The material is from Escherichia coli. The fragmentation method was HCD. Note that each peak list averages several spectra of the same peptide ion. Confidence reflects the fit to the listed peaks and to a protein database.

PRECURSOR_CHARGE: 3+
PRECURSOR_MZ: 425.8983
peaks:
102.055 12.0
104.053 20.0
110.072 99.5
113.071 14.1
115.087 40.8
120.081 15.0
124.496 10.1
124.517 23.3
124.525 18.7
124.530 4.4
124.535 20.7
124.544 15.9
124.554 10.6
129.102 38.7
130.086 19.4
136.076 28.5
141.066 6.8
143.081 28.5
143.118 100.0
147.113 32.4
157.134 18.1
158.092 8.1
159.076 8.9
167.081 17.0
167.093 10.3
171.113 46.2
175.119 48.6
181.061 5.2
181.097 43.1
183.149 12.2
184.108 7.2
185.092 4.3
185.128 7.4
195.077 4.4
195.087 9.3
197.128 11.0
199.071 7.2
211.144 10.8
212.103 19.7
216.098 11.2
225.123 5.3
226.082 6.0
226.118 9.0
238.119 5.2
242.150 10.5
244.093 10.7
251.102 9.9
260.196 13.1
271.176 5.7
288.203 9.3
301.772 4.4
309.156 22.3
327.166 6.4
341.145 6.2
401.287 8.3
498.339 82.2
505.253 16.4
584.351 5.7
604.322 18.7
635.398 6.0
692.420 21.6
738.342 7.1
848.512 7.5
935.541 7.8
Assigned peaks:
m/z 175.119: y_1 +R
m/z 288.203: y_2 +L
m/z 401.287: y_3 +I
m/z 498.339: y_4 +P
m/z 635.398: y_5 +H
m/z 692.420: y_6 +G
m/z 848.512: y_8 +GV
m/z 935.541: y_9 +S
m/z 212.103: b_2 +PN
m/z 341.145: b_3 +E
m/z 158.092: y_1-NH3
m/z 271.176: y_2-NH3
m/z 195.077: b_2-NH3
m/z 184.108: a_2
m/z 102.055: Imm-E
m/z 110.072: Imm-H
Assignment: PNESGVGHPILR
ID confidence: 99%
Modified residues: none
Molecular formula: C55H90N18O17
Matched intensity: 30%
Cleavages seen: 9 of 11
Protein match: Type I restriction enzyme EcoKI specificity subunit (hsdS, P05719)
Position in protein: 243-254
Taxon: Escherichia coli
Residues the ladder does not order: P1-N2, G5-V6